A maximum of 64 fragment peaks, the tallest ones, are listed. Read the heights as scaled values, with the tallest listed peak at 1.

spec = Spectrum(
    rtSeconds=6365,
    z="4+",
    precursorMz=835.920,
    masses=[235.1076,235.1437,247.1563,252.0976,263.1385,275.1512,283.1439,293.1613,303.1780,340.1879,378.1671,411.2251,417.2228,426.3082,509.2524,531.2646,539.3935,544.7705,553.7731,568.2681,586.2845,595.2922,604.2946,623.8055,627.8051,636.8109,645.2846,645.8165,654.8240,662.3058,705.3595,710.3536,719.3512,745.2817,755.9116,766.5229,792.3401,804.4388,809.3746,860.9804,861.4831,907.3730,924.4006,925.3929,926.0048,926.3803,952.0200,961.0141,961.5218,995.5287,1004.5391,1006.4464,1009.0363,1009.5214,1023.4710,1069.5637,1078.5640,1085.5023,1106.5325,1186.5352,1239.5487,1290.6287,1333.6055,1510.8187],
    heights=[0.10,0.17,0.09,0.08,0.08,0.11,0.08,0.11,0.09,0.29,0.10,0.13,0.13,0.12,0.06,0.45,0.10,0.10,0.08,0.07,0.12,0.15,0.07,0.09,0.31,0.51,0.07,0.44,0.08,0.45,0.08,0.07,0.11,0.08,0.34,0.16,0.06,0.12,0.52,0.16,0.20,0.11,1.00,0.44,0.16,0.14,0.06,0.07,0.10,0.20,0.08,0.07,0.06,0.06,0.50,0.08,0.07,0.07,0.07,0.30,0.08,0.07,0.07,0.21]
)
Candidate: IAKLLNIKNDEEEPLEASFYVDFMNNQR - 0.99
Formula: C148H230N38O48S; Explained intensity: 61%; Cleavages seen: 16 of 27; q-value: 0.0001; Measured neutral mass: 3339.651 Da; Order taken from the database: I1-L4, N6-I7, K8-E13, E16-A17, Q27-R28
Peak identities: internal-SF 235.11; internal-YV-CO 235.14; internal-YV 263.14; y2 303.18; internal-EPL 340.19; internal-YVD 378.17; internal-PLEA 411.23; y3 417.22; b4 426.31; y4 531.26; b5 539.39; y5-NH3 645.28; y5 662.31; b13^2 755.91; b7 766.52; b14^2 804.44; y6 809.37; b15^2 860.98; b15^2 M+1 861.48; y7-NH3 907.37; y7 924.40; b17-H2O^2 952.02; b17^2 961.01; b17^2 M+1 961.52; b18-H2O^2 995.53; b18^2 1004.54; y8-NH3 1006.45; y8 1023.47; b19-NH3^2 1069.56; y9 1186.54; y10 1333.61; b13 1510.82

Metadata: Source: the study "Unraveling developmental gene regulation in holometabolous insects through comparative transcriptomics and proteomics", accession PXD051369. The sample material stems from Bombyx mori. Digestion was done with trypsin. Instrument: Orbitrap Exploris 480 (fragmentation by HCD).